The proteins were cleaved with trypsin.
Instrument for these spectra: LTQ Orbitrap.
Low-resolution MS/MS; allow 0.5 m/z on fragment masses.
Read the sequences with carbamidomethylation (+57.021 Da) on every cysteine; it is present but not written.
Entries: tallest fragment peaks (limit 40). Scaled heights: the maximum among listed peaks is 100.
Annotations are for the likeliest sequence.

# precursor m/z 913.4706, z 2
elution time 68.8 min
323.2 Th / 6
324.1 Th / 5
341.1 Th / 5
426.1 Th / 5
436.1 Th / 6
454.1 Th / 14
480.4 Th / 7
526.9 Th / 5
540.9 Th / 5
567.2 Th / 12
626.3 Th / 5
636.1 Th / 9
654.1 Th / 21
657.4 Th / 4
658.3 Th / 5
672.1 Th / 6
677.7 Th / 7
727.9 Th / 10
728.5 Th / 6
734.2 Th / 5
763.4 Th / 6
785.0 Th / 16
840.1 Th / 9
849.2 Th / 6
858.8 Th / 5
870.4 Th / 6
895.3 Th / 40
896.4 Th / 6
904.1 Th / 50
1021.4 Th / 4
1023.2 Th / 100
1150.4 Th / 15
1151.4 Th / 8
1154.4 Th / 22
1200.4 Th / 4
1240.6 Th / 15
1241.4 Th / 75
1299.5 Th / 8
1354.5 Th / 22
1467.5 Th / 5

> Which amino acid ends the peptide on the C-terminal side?
Lysine, written K.

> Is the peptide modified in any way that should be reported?
Yes. The peptide carries the following: a heavy SILAC label on K15.

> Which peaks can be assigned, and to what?
626.3 y5 | 763.4 y6 +H | 1023.2 y8 +PY | 1154.4 y9 +M | 1241.4 y10 +S | 1354.5 y11 +I | 677.7 y11++ | 1467.5 y12 +L | 734.2 y12++ | 785.0 y13++ +T | 672.1 b6 | 1200.4 b10 | 1299.5 b11 +V | 341.1 b3-H2O | 454.1 b4-H2O | 567.2 b5-H2O | 654.1 b6-H2O | 904.1 precursor-H2O++

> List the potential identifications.
EQTLISMPYHVCTLK(+6.02)
Probability: 0.99

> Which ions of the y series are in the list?
y5, y6, y8, y9, y10, y11, y12 and y13.